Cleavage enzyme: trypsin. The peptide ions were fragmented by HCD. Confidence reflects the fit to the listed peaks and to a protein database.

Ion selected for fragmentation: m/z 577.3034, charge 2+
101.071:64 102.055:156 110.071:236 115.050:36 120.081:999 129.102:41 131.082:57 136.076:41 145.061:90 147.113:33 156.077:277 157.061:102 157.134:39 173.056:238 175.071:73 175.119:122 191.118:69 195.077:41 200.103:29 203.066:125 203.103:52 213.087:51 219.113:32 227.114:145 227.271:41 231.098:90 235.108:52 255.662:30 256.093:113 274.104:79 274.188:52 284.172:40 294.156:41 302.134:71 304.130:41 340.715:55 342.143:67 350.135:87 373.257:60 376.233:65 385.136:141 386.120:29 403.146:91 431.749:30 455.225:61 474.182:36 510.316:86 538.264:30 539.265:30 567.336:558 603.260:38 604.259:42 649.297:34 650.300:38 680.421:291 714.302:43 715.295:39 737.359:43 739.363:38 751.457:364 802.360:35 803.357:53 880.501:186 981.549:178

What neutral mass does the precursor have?
1152.592 Da, calculated as (m/z − 1.00728) × 2.

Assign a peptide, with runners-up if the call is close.
(carb)-ETEAIGHVVR
Posterior probability: 90%

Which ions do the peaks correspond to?
175.119 (y1), 274.188 (y2), 373.257 (y3), 510.316 (y4), 567.336 (y5), 284.172 (y5²⁺), 680.421 (y6), 340.715 (y6²⁺), 751.457 (y7), 376.233 (y7²⁺), 880.501 (y8), 981.549 (y9), 173.056 (b1), 274.104 (b2), 403.146 (b3), 474.182 (b4), 431.749 (y8-H2O²⁺), 256.093 (b2-H2O), 385.136 (b3-H2O), 145.061 (a1), 203.103 (internal TE-CO), 213.087 (internal TE-H2O), 231.098 (internal TE), 294.156 (internal GHV), 302.134 (internal TEA), 102.055 (imm(E)), 110.071 (imm(H))

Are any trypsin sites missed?
No missed sites.

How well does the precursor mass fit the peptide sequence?
Referenced to the computed m/z of 577.3016, the error is +3.0 ppm.

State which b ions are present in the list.
b1, b2, b3 and b4.

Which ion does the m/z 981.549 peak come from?
It is y9 at m/z 981.549: the last 9 residues (TEAIGHVVR), charge 1+.